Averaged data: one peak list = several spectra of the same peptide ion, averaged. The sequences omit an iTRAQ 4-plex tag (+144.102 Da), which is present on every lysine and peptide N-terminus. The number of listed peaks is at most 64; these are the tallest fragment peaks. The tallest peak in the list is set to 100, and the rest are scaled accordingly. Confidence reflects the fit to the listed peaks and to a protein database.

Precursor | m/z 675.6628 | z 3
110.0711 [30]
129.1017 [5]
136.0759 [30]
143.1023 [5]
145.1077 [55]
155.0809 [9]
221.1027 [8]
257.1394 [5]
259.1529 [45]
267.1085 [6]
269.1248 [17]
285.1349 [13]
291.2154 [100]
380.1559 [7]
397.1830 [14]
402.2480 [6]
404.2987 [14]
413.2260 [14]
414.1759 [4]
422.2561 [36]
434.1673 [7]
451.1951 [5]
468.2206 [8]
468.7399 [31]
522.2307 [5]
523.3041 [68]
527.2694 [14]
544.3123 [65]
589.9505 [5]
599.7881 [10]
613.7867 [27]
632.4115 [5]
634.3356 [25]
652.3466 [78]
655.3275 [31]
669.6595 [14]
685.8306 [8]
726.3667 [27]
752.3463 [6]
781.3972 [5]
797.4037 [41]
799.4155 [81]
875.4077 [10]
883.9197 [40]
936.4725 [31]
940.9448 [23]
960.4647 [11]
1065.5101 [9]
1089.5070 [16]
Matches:
- NPGNQAAYEHFETMK	high, 99%
Molecular formula: C83[13C]6H133N23[15N]2O27S | Theoretical neutral mass: 2023.9665 Da | Bonds covered: 13 of 14 | Stretches of unproven order: P2-G3
Matched peaks: y1+ 291.22, y2+ 422.26, y3+ 523.30, y4+ 652.35, y5+ 799.42, y6+ 936.47, y6++ 468.74, y7+ 1065.51, y10++ 685.83, y14++ 883.92, b1+ 259.15, b3+ 413.23, b4+ 527.27, b5+ 655.33, b6+ 726.37, b7+ 797.40, b8+ 960.46, b9+ 1089.51, b10++ 613.79, y4-H2O+ 634.34, y5-H2O+ 781.40, y14-NH3++ 875.41, parent-H2O+++ 669.66, int(PG) 155.08, int(HF-CO) 257.14, int(EH) 267.11, int(PGN) 269.12, int(HF) 285.13, int(PGNQ) 397.18, int(EHF) 414.18, int(PGNQA) 468.22, immonium H 110.07, immonium Y 136.08, cleaved tag 145.11

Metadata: Sample organism: Plasmodium falciparum. The fragmentation method was HCD.